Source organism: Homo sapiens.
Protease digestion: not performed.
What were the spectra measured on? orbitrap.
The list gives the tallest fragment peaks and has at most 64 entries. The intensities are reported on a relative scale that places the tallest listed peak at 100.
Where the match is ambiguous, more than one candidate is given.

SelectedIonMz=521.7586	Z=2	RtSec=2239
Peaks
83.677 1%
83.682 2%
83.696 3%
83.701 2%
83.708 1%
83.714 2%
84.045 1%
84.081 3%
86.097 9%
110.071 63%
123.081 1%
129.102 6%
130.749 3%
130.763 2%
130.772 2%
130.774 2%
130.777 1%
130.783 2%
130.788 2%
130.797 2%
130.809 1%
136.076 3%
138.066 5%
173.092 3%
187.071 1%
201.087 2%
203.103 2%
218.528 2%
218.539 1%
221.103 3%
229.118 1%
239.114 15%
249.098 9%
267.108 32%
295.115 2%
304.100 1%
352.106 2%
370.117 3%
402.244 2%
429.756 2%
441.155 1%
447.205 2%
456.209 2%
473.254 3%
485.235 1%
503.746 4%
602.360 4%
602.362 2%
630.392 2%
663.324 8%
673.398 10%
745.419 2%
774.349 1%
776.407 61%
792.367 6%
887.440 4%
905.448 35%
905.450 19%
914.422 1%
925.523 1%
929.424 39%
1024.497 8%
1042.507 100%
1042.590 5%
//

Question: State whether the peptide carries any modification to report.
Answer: Negative.

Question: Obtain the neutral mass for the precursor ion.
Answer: Take the m/z, subtract 1.00728, multiply what remains by 2, and you get 1041.503 Da.

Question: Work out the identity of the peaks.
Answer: 402.244 -> y3 +NRI, 602.362 -> y5 +SI, 673.398 -> y6 +A, 776.407 -> y7 +C, 905.450 -> y8 +E, 267.108 -> b2 +HE, 370.117 -> b3 +C, 441.155 -> b4 +A, 456.209 -> b8++, 887.440 -> y8-H2O, 249.098 -> b2-H2O, 352.106 -> b3-H2O, 447.205 -> b8-H2O++, 239.114 -> a2, 1042.507 -> p, 84.045 -> imm(E-H2O), 86.097 -> imm(L/I), 110.071 -> imm(H)

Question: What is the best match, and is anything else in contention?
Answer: HECASINRI
Reliability: 99%

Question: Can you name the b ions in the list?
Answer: b2, b3, b4 and b8.